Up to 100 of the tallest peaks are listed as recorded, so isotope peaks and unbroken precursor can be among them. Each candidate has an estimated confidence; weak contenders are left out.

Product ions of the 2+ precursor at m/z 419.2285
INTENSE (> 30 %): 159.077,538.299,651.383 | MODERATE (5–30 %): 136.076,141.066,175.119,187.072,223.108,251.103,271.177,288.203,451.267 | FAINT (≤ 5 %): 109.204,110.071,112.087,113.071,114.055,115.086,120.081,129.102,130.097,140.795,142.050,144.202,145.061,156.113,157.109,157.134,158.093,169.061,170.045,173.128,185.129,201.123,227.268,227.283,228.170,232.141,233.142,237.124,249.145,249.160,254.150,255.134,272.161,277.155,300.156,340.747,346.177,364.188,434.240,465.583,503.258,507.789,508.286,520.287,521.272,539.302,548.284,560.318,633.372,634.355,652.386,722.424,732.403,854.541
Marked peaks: 175.119: y1+, 288.203: y2+, 451.267: y3+, 538.299: y4+, 651.383: y5+, 722.424: y6+, 187.072: b2+, 300.156: b3+, 157.109: y1-H2O+, 158.093: y1-NH3+, 271.177: y2-NH3+, 434.240: y3-NH3+, 520.287: y4-H2O+, 521.272: y4-NH3+, 633.372: y5-H2O+, 634.355: y5-NH3+, 169.061: b2-H2O+, 159.077: a2+, 272.161: a3+, 157.134: internal-AL-CO, 173.128: internal-LS-CO, 185.129: internal-AL, 201.123: internal-LS, 223.108: internal-SY-CO, 249.160: internal-YL-CO, 251.103: internal-SY, 277.155: internal-YL, 346.177: internal-LSY-H2O, 364.188: internal-LSY, 112.087: imm R-NH3, 136.076: imm Y, 539.302: y4+ 13C, 652.386: y5+ 13C
Assignment: DALSYLR
Conf.: 0.99
Other possibilities: none close
Mods: none
Elemental formula: C37H60N10O12
Monoisotopic mass: 836.4392 Da
Intensity explained: 89%
Bonds covered: 6 of 6
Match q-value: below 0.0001

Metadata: The digestion used trypsin. Peptides were fragmented with HCD.